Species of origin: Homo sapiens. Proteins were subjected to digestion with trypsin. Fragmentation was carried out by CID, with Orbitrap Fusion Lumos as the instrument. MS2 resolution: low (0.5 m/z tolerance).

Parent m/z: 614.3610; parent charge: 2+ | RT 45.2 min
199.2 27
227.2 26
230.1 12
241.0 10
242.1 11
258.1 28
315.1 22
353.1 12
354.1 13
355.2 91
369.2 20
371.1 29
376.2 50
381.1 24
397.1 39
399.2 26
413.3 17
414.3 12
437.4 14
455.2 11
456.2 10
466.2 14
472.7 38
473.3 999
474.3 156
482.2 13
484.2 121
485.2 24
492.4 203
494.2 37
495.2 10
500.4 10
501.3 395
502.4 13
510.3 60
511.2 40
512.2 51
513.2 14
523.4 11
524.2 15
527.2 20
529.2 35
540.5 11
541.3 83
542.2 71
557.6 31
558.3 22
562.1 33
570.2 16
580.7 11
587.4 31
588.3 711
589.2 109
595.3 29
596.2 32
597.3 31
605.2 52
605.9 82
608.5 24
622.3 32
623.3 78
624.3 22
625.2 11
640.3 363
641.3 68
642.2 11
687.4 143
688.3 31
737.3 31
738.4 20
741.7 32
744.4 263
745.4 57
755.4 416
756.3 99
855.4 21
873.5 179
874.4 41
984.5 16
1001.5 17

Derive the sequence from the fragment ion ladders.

The uncharged mass of the precursor at m/z 614.3610 (2+) is 1226.707 Da.

The y series is read from the C-terminus and starts from water plus a proton (19.018):
y1 376.2: +357.2 = K(+229.16)
y2 473.3: +97.1 = P
y3 588.3: +115.0 = D
y4 687.4: +99.1 = V
y5 744.4: +57.0 = G
y6 873.5: +129.1 = E
Delta mass, final y ion to intact peptide (MH+): 354.2 = an unassigned stretch

Starting from a proton (1.007), the b series reads from the N-terminus:
b2 227.2: +226.2 = a gap that fits E + P, or L/I + L/I (order open)
b3 355.2: +128.0 = Q
b4 484.2: +129.0 = E
b5 541.3: +57.1 = G
b6 640.3: +99.0 = V
b7 755.4: +115.1 = D
Last b ion to whole peptide (MH+, less water): 454.3 = a gap that fits K(+229.16) + P (order open)

Reading, N- to C-terminus: <gap 226.2>QEGVDPK(+229.16) (unresolved stretches are given as masses).

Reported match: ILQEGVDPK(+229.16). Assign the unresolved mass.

226.2 = IL (calculated 226.168)
Peptide mass: 1226.707 Da (calculated).

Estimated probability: 99%
Ion assignments:
473.3,y(2)
588.3,y(3)
755.4,b(7)
501.3,y(7)^2+
640.3,b(6)
744.4,y(5)
492.4,y(7)-18^2+
873.5,y(6)
474.3,y(2) M+1
687.4,y(4)
484.2,b(4)
589.2,y(3) M+1
756.3,b(7) M+1
355.2,b(3)
541.3,b(5)
623.3,b(6)-17
641.3,b(6) M+1
745.4,y(5) M+1
376.2,y(1)
874.4,y(6) M+1
622.3,b(6)-18
688.3,y(4) M+1
737.3,b(7)-18
199.2,a(2)
227.2,b(2)
485.2,b(4) M+1
624.3,b(6)-17 M+1
855.4,y(6)-18